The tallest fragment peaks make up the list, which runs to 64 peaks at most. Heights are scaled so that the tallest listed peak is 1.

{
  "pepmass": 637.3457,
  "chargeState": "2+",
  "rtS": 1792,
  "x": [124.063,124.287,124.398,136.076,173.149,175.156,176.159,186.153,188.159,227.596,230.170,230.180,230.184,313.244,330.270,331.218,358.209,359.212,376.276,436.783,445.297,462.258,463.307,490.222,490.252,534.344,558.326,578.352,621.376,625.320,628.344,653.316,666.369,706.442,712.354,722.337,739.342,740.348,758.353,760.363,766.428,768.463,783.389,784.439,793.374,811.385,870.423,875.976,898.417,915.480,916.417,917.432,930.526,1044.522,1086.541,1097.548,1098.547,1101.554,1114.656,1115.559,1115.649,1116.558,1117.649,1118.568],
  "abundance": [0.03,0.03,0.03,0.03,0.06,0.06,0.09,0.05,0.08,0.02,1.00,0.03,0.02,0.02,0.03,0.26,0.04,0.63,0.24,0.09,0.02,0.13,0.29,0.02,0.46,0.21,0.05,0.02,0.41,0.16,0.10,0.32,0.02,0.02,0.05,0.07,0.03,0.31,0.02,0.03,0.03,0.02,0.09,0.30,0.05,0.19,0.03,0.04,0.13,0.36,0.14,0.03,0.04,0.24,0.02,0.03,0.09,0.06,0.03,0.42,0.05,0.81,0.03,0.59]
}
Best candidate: [TMT6plex]-EMYSASK[TMT6plex], probability 99%
Calculated mass: 1272.6790 Da; Precursor mass error: -1.7 ppm; Matched intensity: 62%; Cleavages seen: 6 of 6
Peaks accounted for: 136.076 imm Y; 230.170 cleaved tag; 331.218 a1; 359.212 b1; 376.276 y1; 445.297 y2-H2O; 462.258 a2; 463.307 y2; 490.252 b2; 534.344 y3; 621.376 y4; 625.320 a3; 628.344 precursor-H2O++; 653.316 b3; 712.354 a4; 722.337 b4-H2O; 740.348 b4; 766.428 y5-H2O; 783.389 a5; 784.439 y5; 793.374 b5-H2O; 811.385 b5; 870.423 a6; 898.417 b6; 915.480 y6

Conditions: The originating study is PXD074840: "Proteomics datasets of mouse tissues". The sample derives from Mus musculus. Tissue lysis in RIPA, acetone precipitation, trypsin digestion, TMT11plex labelling, ZIC-HILIC glycopeptide enrichment; Vanquish Neo nanoLC, Orbitrap Exploris 240, DDA stepped HCD. Sample conditions: strain: C57BL/6N; sex: male and female mixed in TMT set. Protein digestion was performed with trypsin. Instrument: Orbitrap Exploris 240, HCD.